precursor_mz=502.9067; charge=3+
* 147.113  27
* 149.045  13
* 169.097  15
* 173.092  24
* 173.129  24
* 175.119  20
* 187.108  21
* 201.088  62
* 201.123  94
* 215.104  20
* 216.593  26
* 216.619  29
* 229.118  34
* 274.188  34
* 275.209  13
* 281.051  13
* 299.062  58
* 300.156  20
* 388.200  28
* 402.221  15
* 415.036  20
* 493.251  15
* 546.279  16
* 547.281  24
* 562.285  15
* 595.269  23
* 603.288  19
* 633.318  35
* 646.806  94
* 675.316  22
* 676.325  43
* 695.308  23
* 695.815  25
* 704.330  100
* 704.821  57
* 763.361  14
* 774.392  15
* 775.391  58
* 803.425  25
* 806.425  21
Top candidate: VDSSDEDRISEVR
Est. probability: 0.90
Error: +1.7 ppm
Intensity explained: 29%
Cleavages seen: 5 of 12
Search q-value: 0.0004
Fragment annotation: 175.119 [y1]; 187.108 [a2]; 215.104 [b2]; 274.188 [y2]; 493.251 [y8-H2O 2+]; 603.288 [y10 2+]; 646.806 [y11 2+]; 695.308 [y12-H2O 2+]; 695.815 [y12-NH3 2+]; 704.330 [y12 2+]

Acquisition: The sample is from Bos taurus. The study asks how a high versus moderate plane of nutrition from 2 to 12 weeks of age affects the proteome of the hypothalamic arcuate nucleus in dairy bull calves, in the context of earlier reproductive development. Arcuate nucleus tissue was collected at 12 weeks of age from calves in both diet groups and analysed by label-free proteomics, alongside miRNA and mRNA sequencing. Recorded for this sample: material: hypothalamic arcuate nucleus. The sample was digested using trypsin. Instrument used: Q Exactive HF. Fragmentation used: HCD.